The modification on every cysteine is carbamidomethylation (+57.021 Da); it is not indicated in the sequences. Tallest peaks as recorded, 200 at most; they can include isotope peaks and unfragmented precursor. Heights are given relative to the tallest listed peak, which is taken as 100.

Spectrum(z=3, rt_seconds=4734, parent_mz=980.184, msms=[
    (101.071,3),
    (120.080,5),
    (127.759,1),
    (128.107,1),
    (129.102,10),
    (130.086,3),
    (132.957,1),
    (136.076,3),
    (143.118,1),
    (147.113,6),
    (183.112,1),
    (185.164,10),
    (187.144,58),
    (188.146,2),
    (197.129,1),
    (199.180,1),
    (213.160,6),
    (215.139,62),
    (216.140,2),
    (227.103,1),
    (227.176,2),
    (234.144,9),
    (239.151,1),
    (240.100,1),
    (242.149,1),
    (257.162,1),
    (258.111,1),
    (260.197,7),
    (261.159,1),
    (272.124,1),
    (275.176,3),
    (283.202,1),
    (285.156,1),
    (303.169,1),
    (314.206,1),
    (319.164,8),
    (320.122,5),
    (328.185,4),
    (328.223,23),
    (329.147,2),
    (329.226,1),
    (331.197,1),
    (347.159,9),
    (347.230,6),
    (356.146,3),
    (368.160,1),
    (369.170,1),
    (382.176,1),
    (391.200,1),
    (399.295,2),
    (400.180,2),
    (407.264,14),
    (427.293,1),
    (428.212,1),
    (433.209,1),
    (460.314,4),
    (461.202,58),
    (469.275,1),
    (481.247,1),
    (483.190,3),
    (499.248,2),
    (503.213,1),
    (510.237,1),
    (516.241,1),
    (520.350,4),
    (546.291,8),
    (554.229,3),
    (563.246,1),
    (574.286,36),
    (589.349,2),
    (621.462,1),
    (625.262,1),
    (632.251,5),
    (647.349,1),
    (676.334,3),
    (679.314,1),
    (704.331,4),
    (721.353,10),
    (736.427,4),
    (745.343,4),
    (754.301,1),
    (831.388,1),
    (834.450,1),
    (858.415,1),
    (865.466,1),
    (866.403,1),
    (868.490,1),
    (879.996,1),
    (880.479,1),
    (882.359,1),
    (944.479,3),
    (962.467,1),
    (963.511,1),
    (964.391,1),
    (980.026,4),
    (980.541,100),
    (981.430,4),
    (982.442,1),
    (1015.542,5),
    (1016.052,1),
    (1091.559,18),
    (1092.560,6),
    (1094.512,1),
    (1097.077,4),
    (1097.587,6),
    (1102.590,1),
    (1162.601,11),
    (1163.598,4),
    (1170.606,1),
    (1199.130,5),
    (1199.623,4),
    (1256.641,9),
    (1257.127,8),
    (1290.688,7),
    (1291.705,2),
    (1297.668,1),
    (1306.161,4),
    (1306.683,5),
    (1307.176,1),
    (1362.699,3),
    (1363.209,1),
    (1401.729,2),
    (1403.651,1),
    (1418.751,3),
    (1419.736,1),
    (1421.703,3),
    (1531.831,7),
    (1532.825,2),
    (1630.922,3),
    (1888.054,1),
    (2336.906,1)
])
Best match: TLLVDGFYAAEQVLQKAPEEFELLSK, probability 0.99
Formula: C136H212N30O42
Monoisotopic mass: 2937.5375 Da
Explained intensity: 54%
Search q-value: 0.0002
Protein match: Trimethyllysine dioxygenase, mitochondrial (TMLHE, Q9NVH6)
Residues: 269-294
Organism: Homo sapiens
Observed mass: 2937.530 Da
Annotated peaks:
* 101.071 = Q immonium
* 120.080 = F immonium
* 129.102 = y1-H2O
* 130.086 = y1-NH3
* 136.076 = Y immonium
* 147.113 = y1
* 185.164 = int LV-CO
* 187.144 = a2
* 188.146 = a2+i
* 197.129 = b2-H2O
* 199.180 = int LL-CO
* 213.160 = int LV
* 215.139 = b2
* 216.140 = b2+i
* 227.103 = int PE
* 227.176 = int LL
* 234.144 = y2
* 240.100 = int EQ-H2O
* 242.149 = int LQ
* 257.162 = int QK
* 258.111 = int EQ
* 272.124 = int VDG
* 314.206 = int LLS
* 320.122 = int DGF
* 328.185 = int LVD
* 328.223 = b3
* 329.147 = int AEQ
* 329.226 = b3+i
* 347.230 = y3
* 356.146 = int PEE
* 368.160 = int GFY
* 382.176 = int FYA
* 399.295 = a4
* 400.180 = int AAEQ
* 427.293 = b4
* 428.212 = int AEQV
* 460.314 = y4
* 469.275 = int QVLQ
* 483.190 = int DGFY
* 503.213 = int PEEF
* 546.291 = y9^2
* 589.349 = y5
* 632.251 = int PEEFE
* 736.427 = y6
* 745.343 = int PEEFEL
* 865.466 = y7
* 879.996 = y15^2
* 880.479 = b16-NH3^2
* 1015.542 = y18^2
* 1016.052 = y18^2+i
* 1091.559 = y9
* 1092.560 = y9+i
* 1097.077 = y19^2
* 1097.587 = y19^2+i
* 1162.601 = y10
* 1163.598 = y10+i
* 1170.606 = y20^2
* 1199.130 = y21^2
* 1199.623 = y21^2+i
* 1256.641 = y22^2
* 1290.688 = y11
* 1297.668 = y23-NH3^2
* 1306.161 = y23^2
* 1362.699 = y24^2
* 1363.209 = y24^2+i
* 1401.729 = y12-NH3
* 1418.751 = y12
* 1531.831 = y13
* 1532.825 = y13+i
* 1630.922 = y14

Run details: This one is from Homo sapiens. Recorded for this sample: run type: fraction series; material: kidney cortex biopsy, pooled; fraction: gel slice 15. The protease here was trypsin. Tandem mass spectra were obtained on Q Exactive HF.